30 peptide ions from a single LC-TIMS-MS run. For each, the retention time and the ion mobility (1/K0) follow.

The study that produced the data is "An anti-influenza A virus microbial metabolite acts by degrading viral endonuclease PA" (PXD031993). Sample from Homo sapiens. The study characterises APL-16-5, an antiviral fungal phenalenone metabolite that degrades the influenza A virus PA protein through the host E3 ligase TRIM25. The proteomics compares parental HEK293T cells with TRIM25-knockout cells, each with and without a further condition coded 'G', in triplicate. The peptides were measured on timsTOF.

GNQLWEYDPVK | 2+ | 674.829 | 50.8 min | 0.967
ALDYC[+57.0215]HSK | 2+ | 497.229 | 7.6 min | 0.854
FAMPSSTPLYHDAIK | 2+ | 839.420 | 47.3 min | 1.107
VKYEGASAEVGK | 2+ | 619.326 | 9.1 min | 0.932
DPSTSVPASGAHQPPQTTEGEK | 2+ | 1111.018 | 13.1 min | 1.215
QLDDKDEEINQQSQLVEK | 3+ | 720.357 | 24.4 min | 0.895
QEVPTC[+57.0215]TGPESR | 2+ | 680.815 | 11.9 min | 0.951
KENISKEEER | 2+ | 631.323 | 6.2 min | 0.954
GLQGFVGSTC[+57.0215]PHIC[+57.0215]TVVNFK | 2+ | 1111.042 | 59.3 min | 1.289
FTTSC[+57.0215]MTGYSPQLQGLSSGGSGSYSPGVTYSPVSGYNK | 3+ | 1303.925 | 63.8 min | 1.159
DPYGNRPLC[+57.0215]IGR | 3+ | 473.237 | 26.6 min | 0.780
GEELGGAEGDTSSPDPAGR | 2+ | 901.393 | 18.3 min | 1.063
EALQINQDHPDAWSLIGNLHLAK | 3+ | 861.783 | 71.1 min | 1.012
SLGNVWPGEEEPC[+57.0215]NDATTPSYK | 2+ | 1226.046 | 48.5 min | 1.276
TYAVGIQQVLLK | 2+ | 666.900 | 60.0 min | 0.982
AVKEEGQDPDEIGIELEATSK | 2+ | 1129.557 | 42.2 min | 1.229
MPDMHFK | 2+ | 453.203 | 23.6 min | 0.797
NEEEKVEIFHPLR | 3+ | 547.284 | 33.6 min | 0.837
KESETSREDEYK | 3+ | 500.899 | 6.6 min | 0.808
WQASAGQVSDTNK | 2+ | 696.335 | 14.6 min | 0.979
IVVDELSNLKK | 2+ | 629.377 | 35.0 min | 0.968
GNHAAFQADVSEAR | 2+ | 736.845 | 15.8 min | 1.024
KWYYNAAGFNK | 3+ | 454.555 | 30.8 min | 0.767
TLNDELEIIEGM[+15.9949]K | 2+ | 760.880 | 57.6 min | 1.033
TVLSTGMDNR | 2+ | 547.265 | 19.1 min | 0.889
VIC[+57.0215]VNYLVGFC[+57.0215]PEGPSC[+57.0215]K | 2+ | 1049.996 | 69.4 min | 1.191
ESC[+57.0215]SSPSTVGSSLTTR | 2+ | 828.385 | 20.9 min | 1.067
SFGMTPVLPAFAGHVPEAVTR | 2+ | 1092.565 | 71.1 min | 1.243
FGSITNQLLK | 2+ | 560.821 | 57.6 min | 0.885
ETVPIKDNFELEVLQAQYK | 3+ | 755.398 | 63.5 min | 1.027